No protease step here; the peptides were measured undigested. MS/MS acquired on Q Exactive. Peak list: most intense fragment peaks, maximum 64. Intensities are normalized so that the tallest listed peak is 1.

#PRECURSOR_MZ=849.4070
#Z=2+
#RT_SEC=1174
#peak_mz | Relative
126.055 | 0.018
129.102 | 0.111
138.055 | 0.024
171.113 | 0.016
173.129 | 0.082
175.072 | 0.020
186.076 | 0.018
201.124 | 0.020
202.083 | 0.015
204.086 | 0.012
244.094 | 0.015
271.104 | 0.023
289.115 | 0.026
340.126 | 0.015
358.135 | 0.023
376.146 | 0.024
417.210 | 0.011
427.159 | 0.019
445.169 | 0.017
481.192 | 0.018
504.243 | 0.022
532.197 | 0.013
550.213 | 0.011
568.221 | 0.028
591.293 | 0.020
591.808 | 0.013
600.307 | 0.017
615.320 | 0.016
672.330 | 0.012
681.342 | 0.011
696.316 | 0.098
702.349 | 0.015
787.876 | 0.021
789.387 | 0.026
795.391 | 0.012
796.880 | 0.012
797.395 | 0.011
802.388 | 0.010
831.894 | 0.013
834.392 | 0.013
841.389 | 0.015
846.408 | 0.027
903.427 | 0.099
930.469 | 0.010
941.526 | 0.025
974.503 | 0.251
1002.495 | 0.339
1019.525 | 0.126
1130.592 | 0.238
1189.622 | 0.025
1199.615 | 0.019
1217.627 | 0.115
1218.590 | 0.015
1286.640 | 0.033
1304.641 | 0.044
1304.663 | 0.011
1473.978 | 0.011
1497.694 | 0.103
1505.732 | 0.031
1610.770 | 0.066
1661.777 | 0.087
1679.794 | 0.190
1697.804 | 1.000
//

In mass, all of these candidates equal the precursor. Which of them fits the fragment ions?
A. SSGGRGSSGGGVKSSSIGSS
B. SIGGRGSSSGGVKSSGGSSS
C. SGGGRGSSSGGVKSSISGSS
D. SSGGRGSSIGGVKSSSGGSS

Which one? B, SIGGRGSSSGGVKSSGGSSS.

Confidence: confident
Annotation: 1697.804 [prec] | 1002.495 [b12] | 974.503 [a12] | 1130.592 [b13] | 1217.627 [b14] | 1497.694 [y18] | 903.427 [b11] | 696.316 [y8] | 173.129 [a2] | 1610.770 [y19] | 1286.640 [b15-H2O] | 1505.732 [b18] | 568.221 [y7] | 846.408 [b10] | 789.387 [b9] | 289.115 [int. SSGG] | 1189.622 [a14] | 376.146 [y5-H2O] | 787.876 [b19-H2O++] | 175.072 [y2-H2O] | 201.124 [b2] | 1199.615 [b14-H2O] | 481.192 [y6] | 600.307 [b14-H2O++] | 615.320 [b7] | 171.113 [int. IG] | 202.083 [int. SGG] | 702.349 [b8] | 834.392 [y10-H2O] | 672.330 [b16-H2O++] | 796.880 [b19++] | 795.391 [y9] | 550.213 [y7-H2O] | 681.342 [b16++] | 1304.663 [b15]